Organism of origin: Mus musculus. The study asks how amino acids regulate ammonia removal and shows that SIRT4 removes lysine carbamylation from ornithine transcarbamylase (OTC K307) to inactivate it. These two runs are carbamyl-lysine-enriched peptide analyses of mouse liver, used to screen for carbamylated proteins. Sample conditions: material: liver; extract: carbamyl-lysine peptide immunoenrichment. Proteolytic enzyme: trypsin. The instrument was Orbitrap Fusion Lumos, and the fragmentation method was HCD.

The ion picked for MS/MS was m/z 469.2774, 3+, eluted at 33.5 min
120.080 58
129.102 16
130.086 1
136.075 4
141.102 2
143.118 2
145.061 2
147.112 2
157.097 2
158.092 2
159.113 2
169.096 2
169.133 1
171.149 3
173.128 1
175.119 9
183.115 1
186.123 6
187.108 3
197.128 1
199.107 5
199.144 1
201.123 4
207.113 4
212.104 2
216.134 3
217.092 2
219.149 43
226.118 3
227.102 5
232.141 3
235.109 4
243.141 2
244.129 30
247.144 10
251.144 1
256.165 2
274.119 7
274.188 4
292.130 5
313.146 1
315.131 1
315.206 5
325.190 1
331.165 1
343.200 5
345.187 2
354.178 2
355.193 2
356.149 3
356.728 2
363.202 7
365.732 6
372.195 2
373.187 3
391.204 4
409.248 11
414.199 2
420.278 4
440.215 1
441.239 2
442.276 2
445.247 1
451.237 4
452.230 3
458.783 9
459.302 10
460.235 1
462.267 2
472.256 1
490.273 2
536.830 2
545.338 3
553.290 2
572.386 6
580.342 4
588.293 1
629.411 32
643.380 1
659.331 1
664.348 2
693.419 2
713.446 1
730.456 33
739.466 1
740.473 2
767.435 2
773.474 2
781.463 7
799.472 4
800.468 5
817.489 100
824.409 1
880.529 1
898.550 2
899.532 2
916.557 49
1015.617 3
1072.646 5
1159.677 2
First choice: VFSGVVSTGLK[Carbamidomethyl]VR
Probability: 0.90
Also possible: n/a
Theoretical neutral mass: 1404.8089 Da
Mass error: +1.0 ppm
Share of listed intensity explained: 80%
Backbone bonds with an ion: 11 of 12
From protein: Elongation factor 2 (Eef2, P58252)
Location: 416-428
Fragment ions:
ion	m/z
y1	175.12
y2	274.19
y3	459.30
y4	572.39
y5	629.41
y5^2	315.21
y6	730.46
y6^2	365.73
y7	817.49
y7^2	409.25
y8	916.56
y8^2	458.78
y9	1015.62
y10	1072.65
y10^2	536.83
y11	1159.68
y11^2	580.34
b2	247.14
y1-17	158.09
y3-17	442.28
y6-18^2	356.73
y7-18	799.47
y7-17	800.47
y8-18	898.55
y8-17	899.53
b4-18	373.19
b5-18	472.26
a2	219.15
int(GV-28)	129.10
int(SG)	145.06
int(GV)	157.10
int(VS-28)	159.11
int(VS-18)	169.10
int(VV-28)	171.15
int(VS)	187.11
int(VV)	199.14
int(FS-28)	207.11
int(SGV-18)	226.12
int(FS)	235.11
int(SGV)	244.13
int(GVV)	256.17
int(FSG-18)	274.12
int(FSG)	292.13
int(SGVV)	343.20
imm F	120.08